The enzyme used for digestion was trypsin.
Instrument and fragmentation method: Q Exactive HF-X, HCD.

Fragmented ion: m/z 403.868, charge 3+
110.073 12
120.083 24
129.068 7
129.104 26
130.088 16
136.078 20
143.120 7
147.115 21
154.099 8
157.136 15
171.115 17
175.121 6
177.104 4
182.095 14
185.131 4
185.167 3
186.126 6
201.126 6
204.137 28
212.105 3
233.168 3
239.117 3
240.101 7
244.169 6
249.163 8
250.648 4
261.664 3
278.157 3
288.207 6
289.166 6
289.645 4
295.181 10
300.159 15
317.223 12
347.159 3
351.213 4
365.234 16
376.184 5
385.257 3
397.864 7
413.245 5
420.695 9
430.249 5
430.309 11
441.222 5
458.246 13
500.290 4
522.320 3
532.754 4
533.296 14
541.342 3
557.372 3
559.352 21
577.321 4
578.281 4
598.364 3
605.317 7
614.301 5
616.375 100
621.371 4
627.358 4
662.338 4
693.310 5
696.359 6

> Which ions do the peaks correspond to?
{"147.115": "y(1)", "278.157": "y(2)", "441.222": "y(3)", "578.281": "y(4)", "289.645": "y(4)(2+)", "693.310": "y(5)", "347.159": "y(5)(2+)", "420.695": "y(6)(2+)", "129.104": "y(1)-H2O", "130.088": "y(1)-NH3", "532.754": "y(8)-NH3(2+)", "239.117": "b(2)-H2O", "240.101": "b(2)-NH3", "614.301": "b(5)-H2O", "376.184": "b(6)-H2O(2+)", "397.864": "precursor-H2O(3+)", "110.073": "H immonium", "120.083": "F immonium", "136.078": "Y immonium"}

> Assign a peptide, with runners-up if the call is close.
QQLFDHYMK
Confidence in the match: 99%

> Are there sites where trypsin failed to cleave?
Zero missed sites.

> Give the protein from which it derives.
ATP-binding cassette domain-containing protein (KII88_05355, A0AB35FZ86, Leuconostoc gelidum), residues 94 to 102; number of other genes with the same peptide: 1.